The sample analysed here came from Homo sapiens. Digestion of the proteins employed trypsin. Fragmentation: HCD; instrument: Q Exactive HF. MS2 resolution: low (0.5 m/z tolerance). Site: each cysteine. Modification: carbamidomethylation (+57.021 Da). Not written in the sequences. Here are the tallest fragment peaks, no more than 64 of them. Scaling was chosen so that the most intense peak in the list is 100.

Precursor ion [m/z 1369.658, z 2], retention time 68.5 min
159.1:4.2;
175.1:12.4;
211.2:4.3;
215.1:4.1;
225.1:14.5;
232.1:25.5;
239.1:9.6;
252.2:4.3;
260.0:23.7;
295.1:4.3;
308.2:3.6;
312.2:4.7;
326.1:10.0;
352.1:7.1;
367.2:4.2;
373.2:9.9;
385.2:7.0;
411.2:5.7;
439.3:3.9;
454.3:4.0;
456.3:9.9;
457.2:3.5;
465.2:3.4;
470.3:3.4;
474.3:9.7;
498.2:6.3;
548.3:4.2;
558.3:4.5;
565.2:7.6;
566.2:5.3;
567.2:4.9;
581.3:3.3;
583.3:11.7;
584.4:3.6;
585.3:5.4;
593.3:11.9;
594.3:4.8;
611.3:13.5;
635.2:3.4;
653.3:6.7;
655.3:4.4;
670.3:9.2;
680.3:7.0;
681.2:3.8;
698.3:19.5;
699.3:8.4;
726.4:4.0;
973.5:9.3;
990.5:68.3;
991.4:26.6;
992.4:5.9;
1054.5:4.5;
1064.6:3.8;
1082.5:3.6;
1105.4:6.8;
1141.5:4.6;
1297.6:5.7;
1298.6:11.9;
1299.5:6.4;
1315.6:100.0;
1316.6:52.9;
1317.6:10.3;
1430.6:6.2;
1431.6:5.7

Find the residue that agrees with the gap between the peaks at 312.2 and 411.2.
A gap of 99.0 fits valine (V), residue mass 99.1.

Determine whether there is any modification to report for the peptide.
No modifications to list.

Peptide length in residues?
Length: 23 residues.

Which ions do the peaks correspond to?
175.1 [y1] | 312.2 [y2] | 411.2 [y3] | 558.3 [y4] | 990.5 [y8] | 1105.4 [y9] | 1315.6 [y11] | 1430.6 [y12] | 260.0 [b2] | 373.2 [b3] | 474.3 [b4] | 611.3 [b5] | 698.3 [b6] | 1082.5 [b9] | 295.1 [y2-NH3] | 655.3 [y5-NH3] | 973.5 [y8-NH3] | 1297.6 [y11-H2O] | 1298.6 [y11-NH3] | 456.3 [b4-H2O] | 593.3 [b5-H2O] | 680.3 [b6-H2O] | 232.1 [a2] | 583.3 [a5] | 670.3 [a6] | 1054.5 [a9] | 159.1 [imm. W] | 681.2 [b6-H2O 13C] | 699.3 [b6 13C] | 991.4 [y8 13C] | 1299.5 [y11-NH3 13C] | 1316.6 [y11 13C] | 1431.6 [y12 13C]

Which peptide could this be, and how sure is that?
1. CVLTHSPTWIIDPIDGTCNFVHR (confidence 0.99)

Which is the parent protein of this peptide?
Inositol monophosphatase 2 (IMPA2, O14732), residues 90 to 112.